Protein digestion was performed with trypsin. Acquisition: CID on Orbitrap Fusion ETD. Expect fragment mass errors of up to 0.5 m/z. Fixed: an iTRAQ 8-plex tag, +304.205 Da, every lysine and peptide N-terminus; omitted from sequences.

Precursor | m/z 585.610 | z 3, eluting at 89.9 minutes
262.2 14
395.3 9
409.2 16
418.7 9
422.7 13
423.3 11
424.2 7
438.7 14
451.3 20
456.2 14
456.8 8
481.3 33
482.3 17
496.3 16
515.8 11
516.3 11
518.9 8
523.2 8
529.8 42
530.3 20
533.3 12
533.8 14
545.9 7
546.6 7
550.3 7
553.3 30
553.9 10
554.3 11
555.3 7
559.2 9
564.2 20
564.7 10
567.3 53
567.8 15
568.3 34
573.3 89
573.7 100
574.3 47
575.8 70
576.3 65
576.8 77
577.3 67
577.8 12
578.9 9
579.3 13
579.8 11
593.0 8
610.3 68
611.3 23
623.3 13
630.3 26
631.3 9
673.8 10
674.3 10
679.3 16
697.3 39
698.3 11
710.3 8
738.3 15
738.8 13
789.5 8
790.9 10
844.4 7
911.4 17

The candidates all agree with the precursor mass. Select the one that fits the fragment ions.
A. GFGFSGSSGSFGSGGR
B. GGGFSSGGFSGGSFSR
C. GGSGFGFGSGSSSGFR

Best fit: B

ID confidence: strong, 90%
Ion assignments: 262.2 (y2); 409.2 (y3); 422.7 (y8++); 451.3 (y9++); 456.2 (b8++); 496.3 (y4); 523.2 (y11++); 529.8 (b9++); 553.3 (y5); 564.2 (b10-H2O++); 573.7 (b10++); 579.8 (prec-H2O+++); 593.0 (b11-H2O++); 610.3 (y6); 611.3 (y6 iso1); 623.3 (b4); 630.3 (b12++); 673.8 (b13++); 679.3 (y7-H2O); 697.3 (y7); 698.3 (y7 iso1); 710.3 (b5); 738.3 (b14-H2O++); 790.9 (b15++); 844.4 (y8); 911.4 (b8)